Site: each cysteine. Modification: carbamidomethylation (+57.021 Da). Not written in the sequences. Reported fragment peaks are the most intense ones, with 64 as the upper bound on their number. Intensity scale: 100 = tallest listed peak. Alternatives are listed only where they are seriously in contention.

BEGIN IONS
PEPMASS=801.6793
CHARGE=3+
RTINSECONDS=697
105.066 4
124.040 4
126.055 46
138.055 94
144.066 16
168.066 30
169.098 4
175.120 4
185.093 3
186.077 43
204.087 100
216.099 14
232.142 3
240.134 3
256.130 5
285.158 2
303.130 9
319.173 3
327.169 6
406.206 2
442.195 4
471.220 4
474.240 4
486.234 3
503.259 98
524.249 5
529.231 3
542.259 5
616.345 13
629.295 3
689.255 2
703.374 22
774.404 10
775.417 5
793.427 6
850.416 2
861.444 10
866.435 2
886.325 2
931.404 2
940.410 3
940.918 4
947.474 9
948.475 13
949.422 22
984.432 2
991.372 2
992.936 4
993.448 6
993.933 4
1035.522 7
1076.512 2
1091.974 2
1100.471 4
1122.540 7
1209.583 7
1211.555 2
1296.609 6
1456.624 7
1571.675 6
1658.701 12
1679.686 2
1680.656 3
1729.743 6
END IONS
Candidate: SQSPAASDCSSSSSSASLPSSGR and O-linked sugar of composition HexNAc1 (+203.079 Da), position not fixed by the fragments (90%)
Precursor neutral mass: 2402.016 Da
Matched peaks: [(138.06, "HexNAc fragment oxonium"), (144.07, "HexNAc fragment oxonium"), (168.07, "HexNAc-2H2O oxonium"), (169.10, "int PA"), (175.12, "y1"), (185.09, "int SP"), (186.08, "HexNAc-H2O oxonium"), (204.09, "HexNAc oxonium"), (216.10, "b2"), (232.14, "y2"), (240.13, "int PAA"), (256.13, "int SPA"), (303.13, "b3"), (319.17, "y3"), (327.17, "int SPAA"), (406.21, "y4"), (442.20, "int PAASD"), (471.22, "b5"), (486.23, "y5-17"), (503.26, "y5"), (524.25, "b6-18"), (542.26, "b6"), (616.35, "y6"), (629.30, "b7"), (703.37, "y7"), (774.40, "y8"), (861.44, "y9"), (886.33, "b9-18"), (940.41, "y20-18^2"), (940.92, "y20-17^2"), (948.48, "y10"), (949.42, "y20^2"), (984.43, "y21-17^2"), (991.37, "b10"), (992.94, "y21^2"), (1035.52, "y11"), (1100.47, "Y0^2"), (1122.54, "y12"), (1209.58, "y13"), (1296.61, "y14"), (1456.62, "y15"), (1571.68, "y16"), (1658.70, "y17"), (1679.69, "b18-18"), (1680.66, "b18-17"), (1729.74, "y18")]

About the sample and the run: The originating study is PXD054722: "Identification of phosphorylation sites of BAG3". Source species: Homo sapiens. Anti-FLAG immunoprecipitation of BAG3-FLAG, SDS-PAGE, band excision, in-gel trypsin digestion; EASY-nLC 1000 nanoLC, homemade C18 column, Q Exactive Plus DDA (top 20), phospho-S/T/Y search in Proteome Discoverer 2.4. The sample: strain: HEK293; material: cells; genotype: BAG3-FLAG + CaMKIIδ(D-S)-Myc overexpression; extract: anti-FLAG immunoprecipitate, BAG3 gel band, trypsin digest. Proteins were subjected to digestion with trypsin. The spectra were recorded with HCD fragmentation.